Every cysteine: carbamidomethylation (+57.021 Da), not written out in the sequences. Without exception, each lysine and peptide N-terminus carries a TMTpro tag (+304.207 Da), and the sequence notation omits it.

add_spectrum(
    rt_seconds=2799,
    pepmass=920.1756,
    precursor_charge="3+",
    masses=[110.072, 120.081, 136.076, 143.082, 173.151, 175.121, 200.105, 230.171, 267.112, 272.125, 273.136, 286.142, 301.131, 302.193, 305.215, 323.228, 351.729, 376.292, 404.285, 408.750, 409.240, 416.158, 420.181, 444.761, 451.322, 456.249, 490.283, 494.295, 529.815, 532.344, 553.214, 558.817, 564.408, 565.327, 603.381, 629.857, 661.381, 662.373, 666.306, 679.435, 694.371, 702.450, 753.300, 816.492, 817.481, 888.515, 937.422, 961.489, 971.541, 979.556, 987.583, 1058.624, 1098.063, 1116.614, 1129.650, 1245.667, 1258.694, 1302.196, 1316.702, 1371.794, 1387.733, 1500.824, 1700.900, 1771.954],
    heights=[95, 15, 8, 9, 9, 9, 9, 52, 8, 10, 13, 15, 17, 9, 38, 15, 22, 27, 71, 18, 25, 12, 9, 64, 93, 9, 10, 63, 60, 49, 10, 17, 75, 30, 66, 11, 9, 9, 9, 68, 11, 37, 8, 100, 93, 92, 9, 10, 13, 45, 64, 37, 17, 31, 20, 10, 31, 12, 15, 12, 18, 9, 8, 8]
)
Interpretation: VQAVDAVAAELAAEHYHDIK
Estimated confidence: almost certain, 99%
PTMs: only the fixed ones; Chemical formula: C111[13C]14H198N28[15N]4O37; Mass error: +3.7 ppm; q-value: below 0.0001; Protein: Spectrin beta chain (Sptbn2, Q68FG2); Species: Mus musculus
What each peak is:
816.492  y4
110.072  imm. H
451.322  y1
817.481  b5
888.515  b6
564.408  y2
404.285  b1
679.435  y3
603.381  b3
987.583  b7
532.344  b2
979.556  y5
305.215  whole tag
702.450  b4
1058.624  b8
1116.614  y6
1258.694  b10
376.292  a1
1129.650  b9
1387.733  y9
408.750  y4 2+
1098.063  b18 2+
301.131  int. HY
558.817  y6 2+
1316.702  y8
286.142  int. AVD
273.136  int. HY-CO
1371.794  b11
416.158  int. YHD
694.371  y9 2+
272.125  int. AAE
1245.667  y7
490.283  y5 2+
200.105  int. QA
1500.824  y10
143.082  int. AA
267.112  int. EH
1771.954  y13
1700.900  y12
136.076  imm. Y

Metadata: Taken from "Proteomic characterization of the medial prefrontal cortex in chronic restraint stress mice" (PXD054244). Taxonomy: Mus musculus. The sample: material: medial prefrontal cortex. The proteins had been digested by trypsin. The experiment used Orbitrap Fusion Lumos as its mass spectrometer.